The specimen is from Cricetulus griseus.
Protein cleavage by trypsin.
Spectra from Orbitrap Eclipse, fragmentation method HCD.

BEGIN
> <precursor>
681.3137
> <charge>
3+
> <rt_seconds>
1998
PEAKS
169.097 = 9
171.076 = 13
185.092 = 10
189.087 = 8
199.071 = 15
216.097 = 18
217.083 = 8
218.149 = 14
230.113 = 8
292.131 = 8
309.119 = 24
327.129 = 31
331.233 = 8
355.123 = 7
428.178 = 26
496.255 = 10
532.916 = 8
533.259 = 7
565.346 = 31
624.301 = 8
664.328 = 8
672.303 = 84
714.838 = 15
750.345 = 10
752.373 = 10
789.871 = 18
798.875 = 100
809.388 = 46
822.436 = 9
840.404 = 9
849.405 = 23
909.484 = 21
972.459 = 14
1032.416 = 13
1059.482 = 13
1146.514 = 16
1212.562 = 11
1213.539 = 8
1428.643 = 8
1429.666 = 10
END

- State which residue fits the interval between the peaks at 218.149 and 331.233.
  Delta = 113.084; match: leucine or isoleucine (L/I) (residue mass 113.084).

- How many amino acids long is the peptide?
  19 residues.

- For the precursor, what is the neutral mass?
  From (m/z − 1.00728) × 3 we get 2040.919 Da.

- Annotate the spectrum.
  218.15 -> y(2), 331.23 -> y(3), 565.35 -> y(5), 822.44 -> y(7), 909.48 -> y(8), 1212.56 -> y(11), 1428.64 -> y(13), 714.84 -> y(13)²⁺, 750.35 -> y(14)²⁺, 798.88 -> y(15)²⁺, 849.41 -> y(16)²⁺, 217.08 -> b(2), 789.87 -> y(15)-H2O²⁺, 840.40 -> y(16)-H2O²⁺, 199.07 -> b(2)-H2O, 327.13 -> b(3)-H2O, 428.18 -> b(4)-H2O, 189.09 -> a(2), 169.10 -> int. PA, 216.10 -> int. SQ, 230.11 -> int. QT

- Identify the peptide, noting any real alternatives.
  ESQTPASESSESEQPHIAK 99%

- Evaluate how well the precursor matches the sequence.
  -2.1 ppm, based on a calculated m/z of 681.3151.

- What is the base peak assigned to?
  mz=798.875; ion=y(15)²⁺; description=the last 15 residues (PASESSESEQPHIAK), charge 2+

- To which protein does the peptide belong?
  Transcription termination factor 1 isoform X3 (Ttf1, A0A9J7JMF7), residues 151 to 169 (not unique: other genes encoding it, 1).

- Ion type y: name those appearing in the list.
  y2, y3, y5, y7, y8, y11, y13, y14, y15 and y16.